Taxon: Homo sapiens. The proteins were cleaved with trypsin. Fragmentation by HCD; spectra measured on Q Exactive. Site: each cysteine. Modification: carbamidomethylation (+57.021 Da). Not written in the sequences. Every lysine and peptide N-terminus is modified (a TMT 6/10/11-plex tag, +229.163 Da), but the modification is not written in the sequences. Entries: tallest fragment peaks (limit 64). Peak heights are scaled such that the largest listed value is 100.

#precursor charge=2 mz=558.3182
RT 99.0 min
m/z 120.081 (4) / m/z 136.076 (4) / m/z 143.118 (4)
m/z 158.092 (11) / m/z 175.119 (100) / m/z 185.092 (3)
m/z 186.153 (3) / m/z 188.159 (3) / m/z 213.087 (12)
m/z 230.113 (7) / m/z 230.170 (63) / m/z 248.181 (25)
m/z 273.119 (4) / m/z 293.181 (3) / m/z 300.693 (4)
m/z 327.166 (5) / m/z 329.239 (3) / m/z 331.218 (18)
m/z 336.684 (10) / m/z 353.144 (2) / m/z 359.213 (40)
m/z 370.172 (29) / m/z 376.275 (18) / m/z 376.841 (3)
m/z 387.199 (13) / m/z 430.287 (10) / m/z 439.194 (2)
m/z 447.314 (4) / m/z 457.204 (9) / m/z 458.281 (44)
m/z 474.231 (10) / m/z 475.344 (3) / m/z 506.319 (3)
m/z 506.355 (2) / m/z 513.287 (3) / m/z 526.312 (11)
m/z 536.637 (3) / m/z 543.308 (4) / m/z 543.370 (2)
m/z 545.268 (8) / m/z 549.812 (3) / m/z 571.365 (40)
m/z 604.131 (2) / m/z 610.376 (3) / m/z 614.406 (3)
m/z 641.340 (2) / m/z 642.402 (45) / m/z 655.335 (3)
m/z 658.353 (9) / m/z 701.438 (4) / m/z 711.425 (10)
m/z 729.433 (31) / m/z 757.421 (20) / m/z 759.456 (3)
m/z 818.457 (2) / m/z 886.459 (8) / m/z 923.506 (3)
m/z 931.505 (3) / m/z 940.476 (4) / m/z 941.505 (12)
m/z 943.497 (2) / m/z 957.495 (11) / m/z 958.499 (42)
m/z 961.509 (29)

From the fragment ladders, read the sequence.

The precursor, m/z 558.3182 with charge state 2+, has neutral mass 1114.622 Da.

y series, C-terminal end first, starting from the mass of water plus a proton (19.018):
y1 175.119: +156.101 = R
y3 387.199: +212.080 = a gap that fits D + P (order open)
y4 474.231: +87.032 = S
y5 545.268: +71.037 = A
y6 658.353: +113.085 = L/I
y7 757.421: +99.068 = V
The whole peptide (MH+) lies 358.21 above the last y ion, matching E with the terminal +229.16

b ions read from the N-terminal end; the starting point is a proton (1.007):
b1 359.213: +358.206 = E with the terminal +229.16
b2 458.281: +99.068 = V
b3 571.365: +113.084 = L/I
b4 642.402: +71.037 = A
b5 729.433: +87.031 = S
b7 941.505: +212.072 = a gap that fits D + P (order open)
Final b -> MH+ less water: 156.11 = R

Reading, N- to C-terminus: EVLAS[gap 212.072]R (unresolved stretches are given as masses). Read L as L or I.

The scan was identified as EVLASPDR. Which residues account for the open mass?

212.072 = PD (calculated 212.080)
The peptide's calculated mass is 1114.619 Da.

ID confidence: almost certain
Fragment annotation: 158.092: y1-NH3; 175.119: y1; 185.092: int SP; 213.087: int PD; 230.170: cleaved tag; 273.119: y2-NH3; 331.218: a1; 359.213: b1; 370.172: y3-NH3; 387.199: y3; 430.287: a2; 457.204: y4-NH3; 458.281: b2; 474.231: y4; 543.370: a3; 545.268: y5; 571.365: b3; 614.406: a4; 642.402: b4; 658.353: y6; 701.438: a5; 711.425: b5-H2O; 729.433: b5; 757.421: y7; 923.506: b7-H2O; 941.505: b7